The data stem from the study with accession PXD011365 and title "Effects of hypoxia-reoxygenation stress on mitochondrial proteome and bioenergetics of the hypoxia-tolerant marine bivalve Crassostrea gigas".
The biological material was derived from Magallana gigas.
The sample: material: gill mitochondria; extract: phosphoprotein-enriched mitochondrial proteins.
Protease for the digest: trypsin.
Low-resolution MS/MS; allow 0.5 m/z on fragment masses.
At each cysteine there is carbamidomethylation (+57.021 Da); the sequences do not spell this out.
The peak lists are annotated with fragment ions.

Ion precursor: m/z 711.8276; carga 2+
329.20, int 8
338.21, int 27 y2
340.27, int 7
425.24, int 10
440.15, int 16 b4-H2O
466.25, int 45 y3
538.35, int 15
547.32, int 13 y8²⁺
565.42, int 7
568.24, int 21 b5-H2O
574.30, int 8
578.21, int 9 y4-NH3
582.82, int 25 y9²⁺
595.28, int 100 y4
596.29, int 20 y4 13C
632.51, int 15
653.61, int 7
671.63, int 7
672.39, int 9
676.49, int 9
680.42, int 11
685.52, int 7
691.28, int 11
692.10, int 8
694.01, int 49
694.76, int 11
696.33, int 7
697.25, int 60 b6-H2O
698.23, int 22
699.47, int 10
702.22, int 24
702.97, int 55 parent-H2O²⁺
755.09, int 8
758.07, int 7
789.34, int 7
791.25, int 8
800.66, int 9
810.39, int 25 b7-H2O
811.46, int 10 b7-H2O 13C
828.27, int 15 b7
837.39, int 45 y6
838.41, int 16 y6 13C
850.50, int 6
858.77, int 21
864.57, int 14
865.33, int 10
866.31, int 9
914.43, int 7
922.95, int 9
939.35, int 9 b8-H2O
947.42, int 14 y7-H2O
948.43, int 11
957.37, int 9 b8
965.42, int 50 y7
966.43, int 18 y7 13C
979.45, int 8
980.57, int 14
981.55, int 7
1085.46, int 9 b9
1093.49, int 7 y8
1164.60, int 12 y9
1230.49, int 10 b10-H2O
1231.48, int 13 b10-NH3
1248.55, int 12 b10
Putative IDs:
1. EEAQQEIEQYR: 0.99
Mods: none
Bonds covered: 8 of 10
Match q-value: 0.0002
Measured neutral mass: 1421.641 Da